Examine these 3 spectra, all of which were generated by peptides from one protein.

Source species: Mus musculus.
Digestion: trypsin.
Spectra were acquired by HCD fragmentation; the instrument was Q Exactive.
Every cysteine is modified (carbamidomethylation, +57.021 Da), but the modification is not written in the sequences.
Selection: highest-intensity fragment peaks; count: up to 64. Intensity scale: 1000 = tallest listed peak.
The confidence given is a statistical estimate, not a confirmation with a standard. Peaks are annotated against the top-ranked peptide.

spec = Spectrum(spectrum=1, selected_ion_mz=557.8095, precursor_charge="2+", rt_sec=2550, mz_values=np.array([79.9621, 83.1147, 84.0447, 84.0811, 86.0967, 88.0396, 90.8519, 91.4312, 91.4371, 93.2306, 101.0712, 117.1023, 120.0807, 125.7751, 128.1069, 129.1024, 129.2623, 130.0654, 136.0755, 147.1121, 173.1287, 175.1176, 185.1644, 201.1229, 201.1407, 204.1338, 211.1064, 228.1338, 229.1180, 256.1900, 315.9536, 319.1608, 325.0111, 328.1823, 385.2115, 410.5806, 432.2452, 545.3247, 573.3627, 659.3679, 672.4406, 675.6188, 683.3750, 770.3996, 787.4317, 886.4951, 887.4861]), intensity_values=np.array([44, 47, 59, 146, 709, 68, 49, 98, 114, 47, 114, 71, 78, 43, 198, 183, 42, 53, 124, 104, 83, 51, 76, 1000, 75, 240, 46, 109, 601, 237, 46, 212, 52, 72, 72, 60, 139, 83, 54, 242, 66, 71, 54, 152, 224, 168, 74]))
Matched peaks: 147.1121 is y1; 204.1338 is y2; 319.1608 is y3; 432.2452 is y4; 545.3247 is y5; 659.3679 is y6; 787.4317 is y7; 886.4951 is y8; 229.1180 is b2; 328.1823 is b3; 683.3750 is b6; 129.1024 is y1-H2O; 770.3996 is y7-NH3; 385.2115 is y7-H2O^2; 211.1064 is b2-H2O; 88.0396 is a1; 201.1229 is a2; 228.1338 is internal-VQ; 84.0447 is immonium Q-NH3; 84.0811 is immonium K-NH3; 86.0967 is immonium L/I; 101.0712 is immonium Q
Proposed sequence: DLVQNLLDGK
Certainty: secure

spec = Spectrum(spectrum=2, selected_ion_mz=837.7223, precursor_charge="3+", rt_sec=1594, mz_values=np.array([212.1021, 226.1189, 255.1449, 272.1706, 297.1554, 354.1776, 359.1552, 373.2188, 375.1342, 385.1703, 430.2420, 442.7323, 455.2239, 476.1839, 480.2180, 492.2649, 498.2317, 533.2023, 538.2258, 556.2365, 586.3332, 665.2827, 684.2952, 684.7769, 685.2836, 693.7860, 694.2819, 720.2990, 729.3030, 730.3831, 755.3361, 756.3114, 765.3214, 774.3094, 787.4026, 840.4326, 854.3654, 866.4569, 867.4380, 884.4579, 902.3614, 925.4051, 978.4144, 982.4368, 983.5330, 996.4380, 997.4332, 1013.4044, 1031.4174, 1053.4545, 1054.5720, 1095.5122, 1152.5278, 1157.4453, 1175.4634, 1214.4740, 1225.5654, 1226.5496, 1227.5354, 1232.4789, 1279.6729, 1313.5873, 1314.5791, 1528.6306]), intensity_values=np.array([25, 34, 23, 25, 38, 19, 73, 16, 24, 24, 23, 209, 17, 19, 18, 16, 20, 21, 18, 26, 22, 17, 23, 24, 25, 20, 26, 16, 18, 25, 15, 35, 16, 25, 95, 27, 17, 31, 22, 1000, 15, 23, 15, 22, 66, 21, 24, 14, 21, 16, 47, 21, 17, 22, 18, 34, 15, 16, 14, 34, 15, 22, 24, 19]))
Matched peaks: 272.1706 is y2; 373.2188 is y3; 430.2420 is y4; 586.3332 is y6; 730.3831 is y8; 787.4026 is y9; 884.4579 is y10; 442.7323 is y10^2; 983.5330 is y11; 492.2649 is y11^2; 1054.5720 is y12; 1279.6729 is y15; 375.1342 is b3; 476.1839 is b4; 533.2023 is b5; 774.3094 is b8; 902.3614 is b10; 1031.4174 is b11; 1175.4634 is b13; 1232.4789 is b14; 1528.6306 is b18; 255.1449 is y2-NH3; 866.4569 is y10-H2O; 867.4380 is y10-NH3; 756.3114 is b8-H2O; 1013.4044 is b11-H2O; 1157.4453 is b13-H2O; 1214.4740 is b14-H2O; 212.1021 is internal-GPG; 226.1189 is internal-PGA; 297.1554 is internal-PGAA; 455.2239 is internal-PGGSGV
Proposed sequence: VDCTGPGSGAEGSGPGAAVPGGSGVGTPR
Certainty: secure

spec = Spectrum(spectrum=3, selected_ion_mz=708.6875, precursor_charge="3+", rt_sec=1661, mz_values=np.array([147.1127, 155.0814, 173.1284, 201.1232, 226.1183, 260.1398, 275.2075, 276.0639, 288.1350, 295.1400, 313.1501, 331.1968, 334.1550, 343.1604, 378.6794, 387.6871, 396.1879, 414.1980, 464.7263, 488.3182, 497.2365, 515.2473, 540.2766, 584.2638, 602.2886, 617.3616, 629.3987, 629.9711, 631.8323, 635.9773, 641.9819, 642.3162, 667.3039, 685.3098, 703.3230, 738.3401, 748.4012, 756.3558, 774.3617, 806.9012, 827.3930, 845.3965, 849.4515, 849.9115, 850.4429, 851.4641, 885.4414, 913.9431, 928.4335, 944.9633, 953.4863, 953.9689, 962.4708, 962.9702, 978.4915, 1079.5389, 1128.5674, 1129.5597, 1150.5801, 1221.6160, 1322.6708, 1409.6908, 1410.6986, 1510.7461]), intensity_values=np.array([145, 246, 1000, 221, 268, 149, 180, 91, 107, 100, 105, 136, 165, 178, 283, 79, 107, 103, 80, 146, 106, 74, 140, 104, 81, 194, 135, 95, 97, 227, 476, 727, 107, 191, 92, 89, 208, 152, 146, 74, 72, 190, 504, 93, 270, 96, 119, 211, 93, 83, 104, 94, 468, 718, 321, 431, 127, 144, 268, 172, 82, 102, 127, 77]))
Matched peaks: 147.1127 is y1; 275.2075 is y2; 488.3182 is y4; 617.3616 is y5; 748.4012 is y6; 849.4515 is y7; 978.4915 is y8; 1079.5389 is y9; 540.2766 is y9^2; 1150.5801 is y10; 1221.6160 is y11; 1322.6708 is y12; 1409.6908 is y13; 1510.7461 is y14; 849.9115 is y16^2; 885.4414 is y17^2; 913.9431 is y18^2; 962.4708 is y19^2; 641.9819 is y19^3; 201.1232 is b2; 173.1284 is a2; 155.0814 is internal-PG; 226.1183 is internal-PGA; 313.1501 is internal-PGAS; 343.1604 is internal-ENV; 414.1980 is internal-PGAST; 515.2473 is internal-PGASTT; 642.3162 is y19^3+i; 962.9702 is y19^2+i; 1410.6986 is y13+i
Proposed sequence: TVPGASTTSTAATETMENVKK
Certainty: secure

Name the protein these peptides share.
TATA-box binding protein associated factor 4 (Taf4, E9QAP7).

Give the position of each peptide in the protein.
TVPGASTTSTAATETMENVKK (533-553), DLVQNLLDGK (580-589), VDCTGPGSGAEGSGPGAAVPGGSGVGTPR (977-1005).

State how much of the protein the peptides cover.
Sequence coverage is 6% (60 of 1042 residues).